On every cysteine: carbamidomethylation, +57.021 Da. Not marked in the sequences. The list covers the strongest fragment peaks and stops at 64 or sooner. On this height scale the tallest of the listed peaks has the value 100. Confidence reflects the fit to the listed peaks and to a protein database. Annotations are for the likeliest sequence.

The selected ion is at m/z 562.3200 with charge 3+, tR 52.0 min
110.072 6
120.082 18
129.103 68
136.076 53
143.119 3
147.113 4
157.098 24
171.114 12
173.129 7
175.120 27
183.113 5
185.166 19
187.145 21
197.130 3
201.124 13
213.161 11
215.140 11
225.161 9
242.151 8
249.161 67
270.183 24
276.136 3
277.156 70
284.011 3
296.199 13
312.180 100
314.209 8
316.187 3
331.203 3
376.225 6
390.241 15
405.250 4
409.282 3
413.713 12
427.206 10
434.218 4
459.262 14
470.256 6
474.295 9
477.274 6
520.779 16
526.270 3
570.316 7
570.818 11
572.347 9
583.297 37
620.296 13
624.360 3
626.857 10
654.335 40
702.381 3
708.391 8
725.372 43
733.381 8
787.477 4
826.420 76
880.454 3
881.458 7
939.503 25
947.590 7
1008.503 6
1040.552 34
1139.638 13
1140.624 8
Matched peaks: 175.120 y(1), 312.180 y(2), 427.206 y(3), 526.270 y(4), 583.297 y(5), 654.335 y(6), 725.372 y(7), 826.420 y(8), 413.713 y(8) 2+, 939.503 y(9), 470.256 y(9) 2+, 1040.552 y(10), 520.779 y(10) 2+, 570.316 y(11) 2+, 626.857 y(12) 2+, 708.391 y(13) 2+, 157.098 b(2), 270.183 b(3), 129.103 a(2), 173.129 internal-VT-CO, 183.113 internal-VT-H2O, 185.166 internal-VI-CO, 187.145 internal-TI-CO, 197.130 internal-TI-H2O, 201.124 internal-VT, 213.161 internal-VI, 215.140 internal-TI, 249.161 internal-IY-CO, 277.156 internal-IY, 296.199 internal-LVT-H2O, 314.209 internal-LVT, 316.187 internal-TIT, 376.225 internal-VIY, 390.241 internal-IYL, 477.274 internal-YLVT, 110.072 imm H, 136.076 imm Y
Interpretation: GVIYLVTITAAGVDHR
Reliability: firm, 99%
Formula: C76H125N21O22
Precursor error: +4.4 ppm
Bonds covered: 14 of 15
From protein: Proteasome subunit beta type-9 (PSMB9, P28065)
Protein positions: 191-206
Neutral mass: 1683.938 Da

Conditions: The specimen is from Homo sapiens. The method of fragmentation was HCD.